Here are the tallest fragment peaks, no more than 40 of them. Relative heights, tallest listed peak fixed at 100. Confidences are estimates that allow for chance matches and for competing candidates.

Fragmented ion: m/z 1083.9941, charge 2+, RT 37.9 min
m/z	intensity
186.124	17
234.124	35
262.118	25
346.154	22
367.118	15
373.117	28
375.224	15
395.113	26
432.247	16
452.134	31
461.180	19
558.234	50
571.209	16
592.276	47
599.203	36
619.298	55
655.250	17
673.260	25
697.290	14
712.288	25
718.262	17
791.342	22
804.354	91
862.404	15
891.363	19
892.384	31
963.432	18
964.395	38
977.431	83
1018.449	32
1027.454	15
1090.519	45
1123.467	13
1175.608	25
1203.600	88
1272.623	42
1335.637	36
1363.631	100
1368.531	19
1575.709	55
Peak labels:
y3 +KDI 375.224
y4 +G 432.247
y5 +C[+57.0215] 592.276
y7 +PD 804.354
y8 +C[+57.0215] 964.395
b2 +[+57.0215]-GF 262.118
b7 862.404
b8 +D 977.431
b9 +I 1090.519
b10 +L 1203.600
b11 +C[+57.0215] 1363.631
b13 +PD 1575.709
b17^2+ 1018.449
a2 234.124
a10 1175.608
a11 1335.637
int. GK 186.124
int. C[+57.0215]GK 346.154
int. C[+57.0215]PD 373.117
int. DC[+57.0215]GK 461.180
int. PDC[+57.0215]GK 558.234
int. PDC[+57.0215]GKD 673.260
Hits:
  [+57.0215]-GFVTERDDILC[+57.0215]PDC[+57.0215]GKDI [55%]
  anything else [45%]
Measured neutral mass: 2165.974 Da

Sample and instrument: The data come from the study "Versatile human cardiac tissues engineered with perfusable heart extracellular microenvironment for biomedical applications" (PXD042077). Origin (species): Sus scrofa domesticus. Proteins were digested with trypsin. Instrument = Q Exactive HF; fragmentation = HCD.